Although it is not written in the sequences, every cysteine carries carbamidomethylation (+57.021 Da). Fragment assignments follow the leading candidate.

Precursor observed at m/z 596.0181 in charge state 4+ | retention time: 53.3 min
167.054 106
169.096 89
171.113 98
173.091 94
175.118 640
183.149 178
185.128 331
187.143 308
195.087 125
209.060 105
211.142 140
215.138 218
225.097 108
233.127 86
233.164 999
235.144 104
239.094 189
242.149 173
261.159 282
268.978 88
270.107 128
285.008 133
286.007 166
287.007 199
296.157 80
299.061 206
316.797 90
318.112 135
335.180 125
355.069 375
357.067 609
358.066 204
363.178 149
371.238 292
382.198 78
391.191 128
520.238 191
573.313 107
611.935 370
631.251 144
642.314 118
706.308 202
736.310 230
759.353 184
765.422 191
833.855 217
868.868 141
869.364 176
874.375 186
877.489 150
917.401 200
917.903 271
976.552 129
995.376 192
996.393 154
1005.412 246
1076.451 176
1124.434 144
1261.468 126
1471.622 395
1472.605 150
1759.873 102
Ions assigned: 175.118 -> y1 +R, 391.191 -> y3 +TD, 520.238 -> y4 +E, 706.308 -> y5 +W, 995.376 -> y7 +CE, 1124.434 -> y8 +E, 1261.468 -> y9 +H, 631.251 -> y9++, 1471.622 -> y11 +PL, 736.310 -> y11++, 868.868 -> y14++ +AGH, 917.401 -> y15++ +P, 611.935 -> y15+++, 261.159 -> b2 +FL, 233.164 -> a2, 363.178 -> int(PAGH), 573.313 -> int(PAGHPL), 869.364 -> y14++ iso1, 917.903 -> y15++ iso1
Candidate peptides:
1) FLATDPAGHPLHECEWETDR: very high
Modified residues: only the fixed ones; Molecular formula: C104H149N29O34S; Monoisotopic mass: 2380.0542 Da; Precursor mass error: -4.6 ppm; Bonds covered: 11 of 19; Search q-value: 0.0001; From protein: Uncharacterized protein (NITMOv2_3356, A0A0K2GFL3); Organism: Nitrospira moscoviensis; Neutral mass: 2380.043 Da; Order taken from the database: F1-L2, A3-D5, A7-H9, P10-L11, C14-E15, T18-D19

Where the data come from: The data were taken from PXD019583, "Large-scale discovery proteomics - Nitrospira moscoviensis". Sampled organism(s): Nitrospira moscoviensis. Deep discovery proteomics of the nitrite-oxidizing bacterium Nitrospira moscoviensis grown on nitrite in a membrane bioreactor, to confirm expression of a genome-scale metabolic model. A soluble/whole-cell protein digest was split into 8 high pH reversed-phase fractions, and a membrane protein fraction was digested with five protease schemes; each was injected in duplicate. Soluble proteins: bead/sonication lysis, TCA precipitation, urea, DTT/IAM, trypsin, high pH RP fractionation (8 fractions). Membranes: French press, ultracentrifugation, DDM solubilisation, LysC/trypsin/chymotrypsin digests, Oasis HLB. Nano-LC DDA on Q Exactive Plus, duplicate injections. Sample conditions: run type: fraction series; strain: M-1; genome: NZ_CP011801.1; material: cells; medium: NOB mineral salts medium with nitrite; setting: membrane bioreactor, steady state; extract: soluble protein fraction, high pH reversed-phase fractionated; fraction: high pH fraction 4. Protein digestion was performed with trypsin.